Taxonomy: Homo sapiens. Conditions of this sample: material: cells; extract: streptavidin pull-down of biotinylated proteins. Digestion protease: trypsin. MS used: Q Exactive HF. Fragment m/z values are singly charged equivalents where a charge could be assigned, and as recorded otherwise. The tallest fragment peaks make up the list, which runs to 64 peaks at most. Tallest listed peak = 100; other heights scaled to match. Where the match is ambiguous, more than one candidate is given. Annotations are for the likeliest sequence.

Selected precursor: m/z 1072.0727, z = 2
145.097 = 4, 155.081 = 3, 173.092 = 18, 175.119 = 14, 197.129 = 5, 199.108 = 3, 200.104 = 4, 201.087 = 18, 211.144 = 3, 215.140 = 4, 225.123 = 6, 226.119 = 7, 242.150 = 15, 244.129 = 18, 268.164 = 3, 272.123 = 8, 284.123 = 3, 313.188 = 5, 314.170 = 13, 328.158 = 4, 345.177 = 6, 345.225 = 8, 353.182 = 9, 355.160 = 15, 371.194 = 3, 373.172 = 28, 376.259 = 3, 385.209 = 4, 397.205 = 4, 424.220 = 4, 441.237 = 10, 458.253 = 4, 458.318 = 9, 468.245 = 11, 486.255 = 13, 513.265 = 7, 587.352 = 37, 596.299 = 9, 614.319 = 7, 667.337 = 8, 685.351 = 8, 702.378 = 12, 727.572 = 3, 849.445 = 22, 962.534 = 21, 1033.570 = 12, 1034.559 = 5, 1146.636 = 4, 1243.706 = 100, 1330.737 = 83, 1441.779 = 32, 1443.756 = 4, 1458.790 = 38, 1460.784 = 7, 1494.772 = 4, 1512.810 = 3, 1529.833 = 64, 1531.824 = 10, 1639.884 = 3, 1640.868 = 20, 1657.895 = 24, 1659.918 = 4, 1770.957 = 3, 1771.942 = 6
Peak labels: 175.119 -> y1+ +R | 1458.790 -> y12+ | 1657.895 -> y14+ +AQ | 373.172 -> b4+ | 486.255 -> b5+ +L | 685.351 -> b7+ +AQ | 1441.779 -> y12-NH3+ | 1639.884 -> y14-H2O+ | 1640.868 -> y14-NH3+ | 1034.559 -> y18-H2O++ | 355.160 -> b4-H2O+ | 468.245 -> b5-H2O+ | 667.337 -> b7-H2O+ | 345.177 -> a4+ | 313.188 -> internal LAQ
Best match: GISDLAQHYLMRANITAIR 45%; alternatively GISDLQAHYLMRANITAIR 10%; alternatively none of these 45%
Two adjacent residues could be the other way round.
Measured neutral mass: 2142.131 Da